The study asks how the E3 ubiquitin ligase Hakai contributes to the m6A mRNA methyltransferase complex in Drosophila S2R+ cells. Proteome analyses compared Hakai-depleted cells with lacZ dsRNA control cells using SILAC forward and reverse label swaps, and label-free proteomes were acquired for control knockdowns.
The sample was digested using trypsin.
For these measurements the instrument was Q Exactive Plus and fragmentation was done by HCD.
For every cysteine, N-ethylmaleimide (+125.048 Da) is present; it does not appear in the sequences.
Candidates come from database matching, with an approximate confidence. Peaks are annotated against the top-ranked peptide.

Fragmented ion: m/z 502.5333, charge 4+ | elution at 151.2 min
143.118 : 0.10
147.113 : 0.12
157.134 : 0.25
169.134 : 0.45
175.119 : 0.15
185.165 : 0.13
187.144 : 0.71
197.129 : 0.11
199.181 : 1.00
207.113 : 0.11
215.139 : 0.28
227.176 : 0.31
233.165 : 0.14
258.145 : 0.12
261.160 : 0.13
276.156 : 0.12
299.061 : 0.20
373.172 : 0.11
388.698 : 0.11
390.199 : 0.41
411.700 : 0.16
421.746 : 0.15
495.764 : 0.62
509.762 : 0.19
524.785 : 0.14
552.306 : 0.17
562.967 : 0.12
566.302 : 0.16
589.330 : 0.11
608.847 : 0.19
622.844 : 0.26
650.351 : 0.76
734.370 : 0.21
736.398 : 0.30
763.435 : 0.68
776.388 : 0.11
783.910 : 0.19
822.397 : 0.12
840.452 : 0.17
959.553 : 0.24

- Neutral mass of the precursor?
  2006.104 Da, calculated as (m/z − 1.00728) × 4.

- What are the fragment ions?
  y1 at 147.113 | y2 at 276.156 | y3 at 390.199 | y5 at 650.351 | y6 at 763.435 | y8 at 959.553 | y12^2 at 734.370 | y13^2 at 783.910 | y14^2 at 840.452 | b2 at 227.176 | b9^2 at 524.785 | b11^2 at 622.844 | y2-H2O at 258.145 | y3-NH3 at 373.172 | a2 at 199.181 | PV-CO internal at 169.134 | LT-CO internal at 187.144 | PV internal at 197.129 | LT internal at 215.139 | LF-CO internal at 233.165 | LF internal at 261.160

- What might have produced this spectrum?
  {"LLTLVSHHM[Oxidation]PVLFLNEK": 0.99}

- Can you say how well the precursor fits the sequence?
  Using the theoretical m/z of 502.5329, one obtains an error of +0.9 ppm.

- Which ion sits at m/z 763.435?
  You are looking at y6 at m/z 763.435, which corresponds to the last 6 residues (LFLNEK), charge 1+.

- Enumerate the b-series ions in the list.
  b2, b9 and b11.